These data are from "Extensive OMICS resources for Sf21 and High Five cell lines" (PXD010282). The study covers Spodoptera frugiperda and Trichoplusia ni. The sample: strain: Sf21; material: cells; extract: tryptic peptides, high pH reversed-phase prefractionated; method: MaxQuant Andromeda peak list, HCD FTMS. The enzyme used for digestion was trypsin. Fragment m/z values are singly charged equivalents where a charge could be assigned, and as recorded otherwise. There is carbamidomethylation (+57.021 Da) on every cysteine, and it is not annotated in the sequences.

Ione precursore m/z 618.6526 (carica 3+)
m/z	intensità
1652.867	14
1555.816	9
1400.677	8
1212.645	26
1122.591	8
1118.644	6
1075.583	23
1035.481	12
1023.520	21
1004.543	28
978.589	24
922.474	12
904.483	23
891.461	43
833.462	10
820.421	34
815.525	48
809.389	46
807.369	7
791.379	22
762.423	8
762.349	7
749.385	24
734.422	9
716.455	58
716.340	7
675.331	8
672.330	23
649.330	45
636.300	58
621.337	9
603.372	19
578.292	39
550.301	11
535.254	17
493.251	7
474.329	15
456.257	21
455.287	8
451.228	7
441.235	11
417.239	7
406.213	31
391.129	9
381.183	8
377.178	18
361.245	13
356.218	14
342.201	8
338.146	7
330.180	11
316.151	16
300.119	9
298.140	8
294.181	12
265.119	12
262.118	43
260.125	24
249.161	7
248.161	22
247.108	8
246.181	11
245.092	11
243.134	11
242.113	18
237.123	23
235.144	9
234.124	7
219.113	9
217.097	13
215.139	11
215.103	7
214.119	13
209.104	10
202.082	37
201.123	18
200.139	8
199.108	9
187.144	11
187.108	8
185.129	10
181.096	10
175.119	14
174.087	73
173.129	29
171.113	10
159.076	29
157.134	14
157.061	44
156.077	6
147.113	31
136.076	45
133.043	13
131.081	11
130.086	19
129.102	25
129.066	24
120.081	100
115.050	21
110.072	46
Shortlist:
- NSPTLEHALAAITECVK, secure
Chemical formula: C79H132N22O27S | Monoisotopic mass: 1852.9353 Da | Error: +0.4 ppm | Measured neutral mass: 1852.936 Da | Order not fixed by the main ion series: N1-S2, T4-E6
Explained peaks: 110.072 [imm(H)] | 129.102 [y1-H2O] | 130.086 [y1-NH3] | 133.043 [imm(C(cam))] | 147.113 [y1] | 174.087 [a2] | 202.082 [b2] | 246.181 [y2] | 338.146 [internal EHA] | 381.183 [b7-H2O^2] | 391.129 [internal TEC] | 406.213 [y3] | 441.235 [internal PTLE] | 451.228 [internal LEHA] | 535.254 [y4] | 578.292 [internal PTLEH] | 636.300 [y5] | 649.330 [internal PTLEHA] | 749.385 [y6] | 762.349 [b7-NH3] | 820.421 [y7] | 891.461 [y8] | 1004.543 [y9] | 1075.583 [y10] | 1212.645 [y11] | 1555.816 [y14] | 1652.867 [y15]